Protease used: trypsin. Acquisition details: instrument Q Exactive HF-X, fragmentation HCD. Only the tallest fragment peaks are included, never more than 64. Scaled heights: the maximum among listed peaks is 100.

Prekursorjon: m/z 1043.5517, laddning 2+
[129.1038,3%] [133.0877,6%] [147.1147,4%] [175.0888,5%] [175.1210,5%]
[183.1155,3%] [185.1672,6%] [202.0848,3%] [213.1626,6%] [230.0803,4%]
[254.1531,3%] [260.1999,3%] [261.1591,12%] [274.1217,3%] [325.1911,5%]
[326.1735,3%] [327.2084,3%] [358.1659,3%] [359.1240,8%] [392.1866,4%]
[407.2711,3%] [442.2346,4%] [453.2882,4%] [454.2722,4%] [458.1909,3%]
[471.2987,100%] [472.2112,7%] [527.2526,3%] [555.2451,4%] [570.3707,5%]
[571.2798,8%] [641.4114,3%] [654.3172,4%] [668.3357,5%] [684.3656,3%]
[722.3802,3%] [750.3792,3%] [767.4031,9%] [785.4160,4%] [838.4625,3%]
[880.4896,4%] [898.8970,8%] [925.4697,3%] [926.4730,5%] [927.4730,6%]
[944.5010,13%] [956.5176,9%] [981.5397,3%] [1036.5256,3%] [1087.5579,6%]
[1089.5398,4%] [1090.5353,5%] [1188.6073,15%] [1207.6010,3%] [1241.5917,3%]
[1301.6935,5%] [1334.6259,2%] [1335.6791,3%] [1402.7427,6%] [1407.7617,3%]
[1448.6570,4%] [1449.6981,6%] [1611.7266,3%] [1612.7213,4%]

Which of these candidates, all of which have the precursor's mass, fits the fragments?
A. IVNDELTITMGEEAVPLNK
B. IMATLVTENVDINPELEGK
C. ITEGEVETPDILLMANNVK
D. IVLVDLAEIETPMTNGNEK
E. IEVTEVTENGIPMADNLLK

Candidate A. b and y ion matches: 15 for A, 1 for B, 1 for C, 2 for D and 2 for E.

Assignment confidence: high
Fragment matches: 147.1147 -> y1, 261.1591 -> y2, 471.2987 -> y4, 570.3707 -> y5, 641.4114 -> y6, 956.5176 -> y9, 1087.5579 -> y10, 1188.6073 -> y11, 1301.6935 -> y12, 1402.7427 -> y13, 213.1626 -> b2, 327.2084 -> b3, 442.2346 -> b4, 571.2798 -> b5, 684.3656 -> b6, 785.4160 -> b7, 129.1038 -> y1-H2O, 453.2882 -> y4-H2O, 454.2722 -> y4-NH3, 767.4031 -> b7-H2O, 880.4896 -> b8-H2O, 981.5397 -> b9-H2O, 185.1672 -> a2, 202.0848 -> int(ND-CO), 230.0803 -> int(ND), 325.1911 -> int(PLN), 358.1659 -> int(DEL), 359.1240 -> int(NDE), 458.1909 -> int(VNDE), 472.2112 -> int(NDEL)